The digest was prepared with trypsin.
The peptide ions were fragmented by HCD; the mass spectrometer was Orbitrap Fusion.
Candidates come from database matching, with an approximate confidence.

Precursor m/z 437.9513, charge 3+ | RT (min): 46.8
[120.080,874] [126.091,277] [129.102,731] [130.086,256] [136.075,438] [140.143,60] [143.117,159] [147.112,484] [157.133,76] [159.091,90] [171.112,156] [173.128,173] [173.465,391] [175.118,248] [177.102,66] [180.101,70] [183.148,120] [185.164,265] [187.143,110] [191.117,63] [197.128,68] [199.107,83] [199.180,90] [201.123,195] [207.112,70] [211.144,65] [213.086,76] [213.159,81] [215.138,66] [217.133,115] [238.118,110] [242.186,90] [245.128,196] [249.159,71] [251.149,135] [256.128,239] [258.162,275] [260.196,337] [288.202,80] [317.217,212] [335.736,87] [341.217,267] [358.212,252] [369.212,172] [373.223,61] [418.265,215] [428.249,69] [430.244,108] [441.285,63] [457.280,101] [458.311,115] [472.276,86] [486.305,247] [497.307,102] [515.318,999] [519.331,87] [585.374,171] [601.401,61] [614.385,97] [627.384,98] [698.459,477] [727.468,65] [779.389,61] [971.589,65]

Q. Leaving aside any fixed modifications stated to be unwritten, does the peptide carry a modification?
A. Modifications to report: none.

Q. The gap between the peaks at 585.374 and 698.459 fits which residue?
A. A gap of 113.085 fits leucine or isoleucine (L/I), residue mass 113.084.

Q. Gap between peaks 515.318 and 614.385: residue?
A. The spacing comes out at 99.067. That corresponds to valine (V), residue mass 99.068.

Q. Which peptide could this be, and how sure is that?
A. VLKPFLVPTGIK (99%)

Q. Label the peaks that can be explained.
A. 147.112 -> y(1), 260.196 -> y(2), 317.217 -> y(3), 418.265 -> y(4), 515.318 -> y(5), 258.162 -> y(5)++, 614.385 -> y(6), 727.468 -> y(7), 971.589 -> y(9), 213.159 -> b(2), 585.374 -> b(5), 698.459 -> b(6), 129.102 -> y(1)-H2O, 130.086 -> y(1)-NH3, 242.186 -> y(2)-H2O, 201.123 -> y(4)-NH3++, 497.307 -> y(5)-H2O, 249.159 -> y(5)-H2O++, 211.144 -> b(4)-NH3++, 341.217 -> b(6)-NH3++, 185.164 -> a(2), 143.117 -> internal GI-CO, 171.112 -> internal GI, 197.128 -> internal VP, 199.107 -> internal PT, 217.133 -> internal PF-CO, 238.118 -> internal PTG-H2O, 245.128 -> internal PF, 256.128 -> internal PTG, 358.212 -> internal PFL, 369.212 -> internal PTGI, 373.223 -> internal KPF, 457.280 -> internal PFLV, 486.305 -> internal LKPF, 120.080 -> immonium F

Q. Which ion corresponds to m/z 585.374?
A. Ion b(5) is the peak at m/z 585.374: the first 5 residues (VLKPF), charge 1+.

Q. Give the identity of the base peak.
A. m/z 515.318 is y(5): the last 5 residues (PTGIK), charge 1+.

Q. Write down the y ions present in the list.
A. y1, y2, y3, y4, y5, y6, y7 and y9.

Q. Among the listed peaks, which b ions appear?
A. b2, b5 and b6.